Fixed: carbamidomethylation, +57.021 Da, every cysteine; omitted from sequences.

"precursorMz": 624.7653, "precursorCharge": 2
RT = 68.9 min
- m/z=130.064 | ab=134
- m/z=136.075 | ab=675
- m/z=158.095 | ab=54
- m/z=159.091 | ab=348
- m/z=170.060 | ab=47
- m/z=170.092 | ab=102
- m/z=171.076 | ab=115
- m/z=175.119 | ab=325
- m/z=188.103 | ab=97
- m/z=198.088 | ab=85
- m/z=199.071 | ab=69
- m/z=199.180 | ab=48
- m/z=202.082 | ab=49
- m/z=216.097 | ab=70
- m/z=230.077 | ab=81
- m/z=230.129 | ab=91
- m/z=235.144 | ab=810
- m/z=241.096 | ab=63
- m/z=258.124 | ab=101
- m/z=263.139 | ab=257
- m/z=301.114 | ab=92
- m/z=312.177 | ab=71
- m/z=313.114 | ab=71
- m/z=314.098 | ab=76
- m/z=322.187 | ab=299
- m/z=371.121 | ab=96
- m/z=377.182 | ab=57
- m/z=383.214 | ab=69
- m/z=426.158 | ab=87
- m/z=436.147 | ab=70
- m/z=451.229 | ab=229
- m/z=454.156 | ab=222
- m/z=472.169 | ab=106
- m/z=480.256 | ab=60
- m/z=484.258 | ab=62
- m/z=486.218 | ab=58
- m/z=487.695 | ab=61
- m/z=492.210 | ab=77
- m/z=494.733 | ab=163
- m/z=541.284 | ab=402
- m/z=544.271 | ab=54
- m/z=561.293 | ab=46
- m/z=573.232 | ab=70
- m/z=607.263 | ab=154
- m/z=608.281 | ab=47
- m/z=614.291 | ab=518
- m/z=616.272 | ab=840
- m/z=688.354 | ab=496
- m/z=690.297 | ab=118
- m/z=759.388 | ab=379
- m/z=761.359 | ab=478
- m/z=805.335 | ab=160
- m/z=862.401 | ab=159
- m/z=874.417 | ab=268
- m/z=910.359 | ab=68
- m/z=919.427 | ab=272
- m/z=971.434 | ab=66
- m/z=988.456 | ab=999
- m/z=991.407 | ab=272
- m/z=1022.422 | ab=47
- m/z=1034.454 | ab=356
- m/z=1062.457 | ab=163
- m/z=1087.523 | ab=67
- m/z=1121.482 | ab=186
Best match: WAWDQEEER 90%
Modifications: none
Chemical formula: C55H73N15O19
Calculated mass: 1247.5207 Da
Precursor error: -3.7 ppm
Explained intensity: 14%
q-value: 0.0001
Fragment annotation: y1 175.119, y5 690.297, y6 805.335, y7 991.407, y8 1062.457, b2 258.124, y1-NH3 158.095, y7-NH3 2+ 487.695, a2 230.129, W immonium 159.091

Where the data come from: The material is from Cricetulus griseus. Recorded for this sample: strain: CHO-K1 (monoclonal antibody producing); material: cells; medium: SFM-II; treatment: 37 °C (no shift). Protease used: trypsin. MS/MS on Orbitrap Eclipse, fragmentation by HCD.